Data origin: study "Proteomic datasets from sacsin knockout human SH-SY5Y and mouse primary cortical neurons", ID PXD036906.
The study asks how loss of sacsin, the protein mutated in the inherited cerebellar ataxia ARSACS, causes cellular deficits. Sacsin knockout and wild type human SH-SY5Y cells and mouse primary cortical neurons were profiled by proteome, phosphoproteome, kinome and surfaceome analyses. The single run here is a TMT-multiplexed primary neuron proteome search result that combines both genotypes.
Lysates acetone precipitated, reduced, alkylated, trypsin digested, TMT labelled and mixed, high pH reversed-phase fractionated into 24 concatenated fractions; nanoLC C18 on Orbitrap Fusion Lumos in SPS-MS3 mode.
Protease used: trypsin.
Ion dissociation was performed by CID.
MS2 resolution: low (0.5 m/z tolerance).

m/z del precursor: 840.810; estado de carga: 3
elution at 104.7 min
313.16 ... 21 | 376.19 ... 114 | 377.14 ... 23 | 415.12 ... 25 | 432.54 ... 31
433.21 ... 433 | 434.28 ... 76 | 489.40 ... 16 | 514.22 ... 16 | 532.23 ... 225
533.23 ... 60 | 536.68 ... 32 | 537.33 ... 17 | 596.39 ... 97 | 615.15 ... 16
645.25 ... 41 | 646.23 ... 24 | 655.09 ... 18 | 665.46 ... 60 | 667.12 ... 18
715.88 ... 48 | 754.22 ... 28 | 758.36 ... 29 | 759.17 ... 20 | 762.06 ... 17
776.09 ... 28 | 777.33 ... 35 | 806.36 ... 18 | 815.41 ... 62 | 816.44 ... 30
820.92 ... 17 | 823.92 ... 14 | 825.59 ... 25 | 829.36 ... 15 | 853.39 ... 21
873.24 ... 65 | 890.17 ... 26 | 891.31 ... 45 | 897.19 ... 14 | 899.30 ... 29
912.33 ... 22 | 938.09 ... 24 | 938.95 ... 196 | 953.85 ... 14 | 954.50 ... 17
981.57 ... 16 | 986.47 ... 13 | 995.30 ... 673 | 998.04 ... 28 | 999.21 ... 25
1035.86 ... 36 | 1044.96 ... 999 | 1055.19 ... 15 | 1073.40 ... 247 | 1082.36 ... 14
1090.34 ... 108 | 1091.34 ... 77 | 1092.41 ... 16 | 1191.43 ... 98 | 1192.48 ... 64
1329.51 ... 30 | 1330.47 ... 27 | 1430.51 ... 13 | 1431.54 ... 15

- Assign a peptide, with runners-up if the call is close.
  [TMT6plex]-TAGGVFQSITPVEIDMIVGK[TMT6plex]
Conf.: 99%

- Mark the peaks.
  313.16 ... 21 none | 376.19 ... 114 y1 | 377.14 ... 23 y1 iso1 | 415.12 ... 25 y2-H2O | 432.54 ... 31 none
433.21 ... 433 y2 | 434.28 ... 76 y2 iso1 | 489.40 ... 16 none | 514.22 ... 16 none | 532.23 ... 225 y3
533.23 ... 60 y3 iso1 | 536.68 ... 32 none | 537.33 ... 17 none | 596.39 ... 97 b10(2+) | 615.15 ... 16 none
645.25 ... 41 y4 | 646.23 ... 24 none | 655.09 ... 18 none | 665.46 ... 60 y10(2+) | 667.12 ... 18 none
715.88 ... 48 y11(2+) | 754.22 ... 28 none | 758.36 ... 29 y5-H2O | 759.17 ... 20 none | 762.06 ... 17 none
776.09 ... 28 none | 777.33 ... 35 none | 806.36 ... 18 none | 815.41 ... 62 b14(2+) | 816.44 ... 30 none
820.92 ... 17 none | 823.92 ... 14 none | 825.59 ... 25 none | 829.36 ... 15 none | 853.39 ... 21 none
873.24 ... 65 none | 890.17 ... 26 b7 | 891.31 ... 45 y6 | 897.19 ... 14 none | 899.30 ... 29 none
912.33 ... 22 none | 938.09 ... 24 none | 938.95 ... 196 b16(2+) | 953.85 ... 14 none | 954.50 ... 17 none
981.57 ... 16 none | 986.47 ... 13 none | 995.30 ... 673 b17(2+) | 998.04 ... 28 none | 999.21 ... 25 none
1035.86 ... 36 none | 1044.96 ... 999 b18(2+) | 1055.19 ... 15 none | 1073.40 ... 247 b9-NH3 or b19(2+) | 1082.36 ... 14 none
1090.34 ... 108 b9 | 1091.34 ... 77 b9 iso1 | 1092.41 ... 16 none | 1191.43 ... 98 b10 | 1192.48 ... 64 b10 iso1
1329.51 ... 30 y10 | 1330.47 ... 27 y10 iso1 | 1430.51 ... 13 none | 1431.54 ... 15 none

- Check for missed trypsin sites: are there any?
  No missed sites.

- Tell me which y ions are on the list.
  y1, y2, y3, y4, y6, y10 and y11.